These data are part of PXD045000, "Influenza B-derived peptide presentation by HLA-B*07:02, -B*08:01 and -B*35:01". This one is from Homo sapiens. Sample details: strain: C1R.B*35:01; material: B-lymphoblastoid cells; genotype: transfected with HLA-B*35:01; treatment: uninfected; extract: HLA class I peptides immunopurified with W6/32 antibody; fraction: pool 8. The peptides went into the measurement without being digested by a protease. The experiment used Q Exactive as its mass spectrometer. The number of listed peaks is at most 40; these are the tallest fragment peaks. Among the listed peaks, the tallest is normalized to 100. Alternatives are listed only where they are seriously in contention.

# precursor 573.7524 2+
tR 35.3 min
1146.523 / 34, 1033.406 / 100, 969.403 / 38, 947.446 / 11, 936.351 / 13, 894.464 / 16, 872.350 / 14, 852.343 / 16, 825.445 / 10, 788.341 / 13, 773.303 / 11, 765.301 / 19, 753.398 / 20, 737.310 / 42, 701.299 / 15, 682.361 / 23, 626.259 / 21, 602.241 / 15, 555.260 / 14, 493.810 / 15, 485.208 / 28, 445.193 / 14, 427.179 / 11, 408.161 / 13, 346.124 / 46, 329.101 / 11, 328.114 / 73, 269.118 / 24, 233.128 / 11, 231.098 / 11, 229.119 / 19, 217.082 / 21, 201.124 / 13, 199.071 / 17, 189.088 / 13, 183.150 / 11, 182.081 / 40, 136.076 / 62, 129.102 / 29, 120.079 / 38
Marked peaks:
182.081 → y1+
269.118 → y2+
626.259 → y5+
773.303 → y6+
936.351 → y7+
1033.406 → y8+
183.150 → a2+
408.161 → int PYM[Oxidation]
602.241 → int PYM[Oxidation]HG
765.301 → int PYM[Oxidation]HGY
136.076 → imm. Y
Plausible peptides:
- IPYM[Oxidation]HGYSY 0.99
Chemical formula: C54H71N11O15S
Monoisotopic mass: 1145.4852 Da
Share of listed intensity explained: 34%
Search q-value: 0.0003
Protein match: Zinc finger protein 609 (ZNF609, O15014)
Protein positions: 1225-1233
Taxon: Homo sapiens
Neutral mass: 1145.490 Da